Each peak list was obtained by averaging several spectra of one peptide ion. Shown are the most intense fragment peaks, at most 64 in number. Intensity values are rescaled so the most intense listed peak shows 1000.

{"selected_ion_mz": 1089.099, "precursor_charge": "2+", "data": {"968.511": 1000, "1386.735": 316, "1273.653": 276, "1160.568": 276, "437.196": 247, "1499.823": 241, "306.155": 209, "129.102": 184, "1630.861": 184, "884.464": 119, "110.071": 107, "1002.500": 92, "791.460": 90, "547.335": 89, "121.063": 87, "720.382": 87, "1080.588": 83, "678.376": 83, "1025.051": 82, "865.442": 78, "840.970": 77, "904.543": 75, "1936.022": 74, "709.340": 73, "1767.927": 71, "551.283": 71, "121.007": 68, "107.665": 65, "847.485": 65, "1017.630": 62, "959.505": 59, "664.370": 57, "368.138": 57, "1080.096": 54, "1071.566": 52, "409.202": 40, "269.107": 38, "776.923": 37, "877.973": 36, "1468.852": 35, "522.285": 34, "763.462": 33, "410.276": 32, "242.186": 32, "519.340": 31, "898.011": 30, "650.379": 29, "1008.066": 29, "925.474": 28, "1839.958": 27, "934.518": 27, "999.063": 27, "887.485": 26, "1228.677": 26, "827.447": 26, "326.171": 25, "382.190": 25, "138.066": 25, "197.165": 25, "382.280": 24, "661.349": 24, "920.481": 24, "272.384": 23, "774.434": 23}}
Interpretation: KIPAHMIIIASHRPDITTY, confident
Modifications: none
Molecular formula: C99H161N27O26S
Stretches of unproven order: P3-A4, A10-S11, P14-D15, I16-Y19
Peaks accounted for:
mz,ion
110.071,H immonium
242.186,b2
269.107,internal HM
306.155,internal PAH
326.171,internal PDI
382.190,internal HMI
382.280,a4
410.276,b4
437.196,internal PAHM
519.340,a5
547.335,b5
650.379,a6
661.349,b6-NH3
678.376,b6
709.340,y6
763.462,a7
774.434,b7-NH3
791.460,b7
840.970,b15^2+
865.442,y7
884.464,y15^2+
904.543,b8
959.505,y17-H2O^2+
968.511,y17^2+
1002.500,y8
1017.630,b9
1025.051,y18^2+
1080.096,p-H2O^2+
1080.588,p-NH3^2+
1160.568,y10
1273.653,y11
1386.735,y12
1468.852,b13
1499.823,y13
1630.861,y14
1767.927,y15
1936.022,y17

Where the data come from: Derived from Escherichia coli. These are HCD spectra.